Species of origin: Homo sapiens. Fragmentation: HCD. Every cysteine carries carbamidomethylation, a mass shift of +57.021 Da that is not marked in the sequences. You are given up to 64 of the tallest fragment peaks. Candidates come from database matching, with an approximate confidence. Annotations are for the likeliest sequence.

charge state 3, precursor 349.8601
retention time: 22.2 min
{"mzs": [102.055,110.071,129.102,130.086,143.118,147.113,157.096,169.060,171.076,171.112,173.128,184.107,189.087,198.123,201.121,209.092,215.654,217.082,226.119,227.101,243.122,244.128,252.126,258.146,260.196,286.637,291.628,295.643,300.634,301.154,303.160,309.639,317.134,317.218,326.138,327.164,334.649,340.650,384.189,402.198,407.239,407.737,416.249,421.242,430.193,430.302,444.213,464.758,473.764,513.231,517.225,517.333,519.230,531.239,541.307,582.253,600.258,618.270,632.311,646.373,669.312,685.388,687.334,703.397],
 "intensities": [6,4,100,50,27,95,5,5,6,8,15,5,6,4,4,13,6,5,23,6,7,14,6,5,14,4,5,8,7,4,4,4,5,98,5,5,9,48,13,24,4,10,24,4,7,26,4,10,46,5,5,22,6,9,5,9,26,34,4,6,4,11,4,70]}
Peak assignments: 102.055: Imm-E | 129.102: y1-18 | 130.086: y1-17 | 143.118: int(LG-28) | 147.113: y1 | 171.112: int(LG) | 173.128: int(SL-28) | 189.087: a2 | 201.121: int(SL) | 215.654: y4(2+) | 217.082: b2 | 244.128: int(DK) | 258.146: int(SLG) | 260.196: y2 | 300.634: b6-18(2+) | 309.639: b6(2+) | 317.218: y3 | 327.164: b3-18 | 384.189: b4-18 | 402.198: b4 | 407.737: y8-17(2+) | 416.249: y8(2+) | 430.193: int(DKGE) | 430.302: y4 | 464.758: y9-18(2+) | 473.764: y9(2+) | 513.231: b5-18 | 517.333: y5 | 531.239: b5 | 600.258: b6-18 | 618.270: b6 | 646.373: y6 | 685.388: y7-18 | 703.397: y7
Candidate: TDKGESLGIK
Est. probability: 99%
Alternative assignments: none
Molecular formula: C44H78N12O17
Calculated monoisotopic mass: 1046.5608 Da
Precursor mass error: -2.2 ppm
Bonds covered: 9 of 9
Source protein: Cysteine and glycine-rich protein 1 (CSRP1, P21291)
Position in protein: 82-91
Taxon: Homo sapiens
Order not shown by the fragments: none